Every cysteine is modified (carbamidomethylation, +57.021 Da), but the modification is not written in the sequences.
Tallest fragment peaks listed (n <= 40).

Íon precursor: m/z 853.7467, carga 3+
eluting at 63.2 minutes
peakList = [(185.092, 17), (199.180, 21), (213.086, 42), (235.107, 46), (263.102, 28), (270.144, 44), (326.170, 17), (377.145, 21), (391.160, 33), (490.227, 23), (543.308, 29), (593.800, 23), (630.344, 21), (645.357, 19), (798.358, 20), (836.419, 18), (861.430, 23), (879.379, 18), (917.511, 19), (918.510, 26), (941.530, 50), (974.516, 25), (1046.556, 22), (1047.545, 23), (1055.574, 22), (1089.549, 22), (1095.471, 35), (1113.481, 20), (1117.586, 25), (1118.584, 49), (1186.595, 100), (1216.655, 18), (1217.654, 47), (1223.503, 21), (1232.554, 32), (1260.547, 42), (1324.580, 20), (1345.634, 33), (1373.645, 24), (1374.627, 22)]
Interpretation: M(diox)RLTQGCFSFLPDLTDQQIEK
Conf.: unlikely
Competing matches: none found
Identified fragments: 326.170 = int LPD, 593.800 = y(10)++, 645.357 = y(5), 861.430 = y(7), 879.379 = b(7), 974.516 = y(8), 1089.549 = y(9), 1095.471 = b(9)-H2O, 1113.481 = b(9), 1186.595 = y(10), 1232.554 = a(10), 1260.547 = b(10), 1345.634 = a(11), 1373.645 = b(11)

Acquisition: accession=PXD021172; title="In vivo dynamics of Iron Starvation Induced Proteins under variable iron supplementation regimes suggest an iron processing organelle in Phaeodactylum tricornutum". In terms of species, the sample is from Phaeodactylum tricornutum. Digest: trypsin. Analysis was carried out on Q Exactive Plus.